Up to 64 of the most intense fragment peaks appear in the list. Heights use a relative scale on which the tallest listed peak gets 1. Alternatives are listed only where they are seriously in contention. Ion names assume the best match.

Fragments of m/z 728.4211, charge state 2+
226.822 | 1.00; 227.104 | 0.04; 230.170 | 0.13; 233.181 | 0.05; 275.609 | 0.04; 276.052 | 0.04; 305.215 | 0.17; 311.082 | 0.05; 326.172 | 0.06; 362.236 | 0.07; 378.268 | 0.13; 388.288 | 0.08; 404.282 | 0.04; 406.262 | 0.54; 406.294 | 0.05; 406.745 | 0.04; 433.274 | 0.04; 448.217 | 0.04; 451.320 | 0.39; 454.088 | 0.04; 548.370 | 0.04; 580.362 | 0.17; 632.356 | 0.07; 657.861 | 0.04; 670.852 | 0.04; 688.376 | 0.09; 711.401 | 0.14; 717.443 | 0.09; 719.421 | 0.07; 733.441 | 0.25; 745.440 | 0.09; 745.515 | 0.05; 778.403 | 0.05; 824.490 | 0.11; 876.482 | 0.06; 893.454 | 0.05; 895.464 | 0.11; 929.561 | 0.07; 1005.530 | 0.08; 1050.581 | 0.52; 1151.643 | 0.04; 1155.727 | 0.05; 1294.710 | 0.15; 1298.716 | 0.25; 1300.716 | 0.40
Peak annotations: 305.215 whole tag, 378.268 a_1, 406.262 b_1, 451.320 y_1, 580.362 y_2, 632.356 b_3, 711.401 y_3, 717.443 a_4, 719.421 precursor-18^2, 745.440 b_4, 824.490 y_4, 876.482 b_5, 1005.530 b_6, 1050.581 y_6
Best hit: (+304.21)-TPELMQ(+0.98)K(+304.21)
Confidence in the match: very strong
Modified residues: a TMTpro tag on the N-terminus, deamidation on Q6 and a TMTpro tag on K7 | Calculated mass: 1454.8300 Da | Error: -1.6 ppm | Matched intensity: 43% | Order not shown by the fragments: P2-E3

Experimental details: Proteins were proteolysed with trypsin. The instrument was Orbitrap Fusion Lumos.